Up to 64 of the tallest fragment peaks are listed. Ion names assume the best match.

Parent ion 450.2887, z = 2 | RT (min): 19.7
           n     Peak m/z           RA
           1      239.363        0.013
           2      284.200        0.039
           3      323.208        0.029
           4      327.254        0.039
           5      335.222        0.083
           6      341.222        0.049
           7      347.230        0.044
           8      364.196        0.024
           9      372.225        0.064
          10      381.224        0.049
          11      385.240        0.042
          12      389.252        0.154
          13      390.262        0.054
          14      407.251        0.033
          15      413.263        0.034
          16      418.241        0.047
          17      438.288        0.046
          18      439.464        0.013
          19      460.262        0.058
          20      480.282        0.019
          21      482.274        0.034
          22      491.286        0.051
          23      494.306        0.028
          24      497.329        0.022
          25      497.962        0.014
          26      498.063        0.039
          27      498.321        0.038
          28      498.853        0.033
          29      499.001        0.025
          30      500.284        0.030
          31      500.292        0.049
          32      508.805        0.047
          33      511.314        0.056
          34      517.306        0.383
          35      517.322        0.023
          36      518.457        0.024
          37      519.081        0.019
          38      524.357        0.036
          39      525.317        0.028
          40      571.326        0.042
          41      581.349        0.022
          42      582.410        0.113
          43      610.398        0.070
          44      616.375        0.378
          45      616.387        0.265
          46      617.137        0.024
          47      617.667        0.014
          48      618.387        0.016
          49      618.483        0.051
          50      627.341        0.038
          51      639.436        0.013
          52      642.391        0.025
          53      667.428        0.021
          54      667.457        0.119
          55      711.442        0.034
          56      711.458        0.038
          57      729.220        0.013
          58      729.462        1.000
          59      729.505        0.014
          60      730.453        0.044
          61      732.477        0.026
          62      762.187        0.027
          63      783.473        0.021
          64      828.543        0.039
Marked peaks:
- b3, 284.200
- internal IVQ, 341.222
- y3-NH3, 372.225
- y3, 389.252
- b5-NH3, 494.306
- y4-NH3, 500.284
- b5, 511.314
- y4, 517.306
- y5, 616.375
- b6, 667.428
- y6-H2O, 711.458
- y6, 729.462
- y7, 828.543
Candidates, best first: {"AVIVQRLT": "99%"}
Modifications: none
Elemental formula: C40H74N12O11
Calculated monoisotopic mass: 898.5600 Da
Mass error: +3.2 ppm
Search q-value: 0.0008
Protein's organism: Mus musculus
Precursor neutral mass: 898.563 Da

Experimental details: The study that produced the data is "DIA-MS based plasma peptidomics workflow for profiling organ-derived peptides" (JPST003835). Taxonomy: Mus musculus. Recorded for this sample: material: liver; extract: endogenous peptide extract. Digestion protocol: none (no protease). Acquisition instrument: timsTOF HT.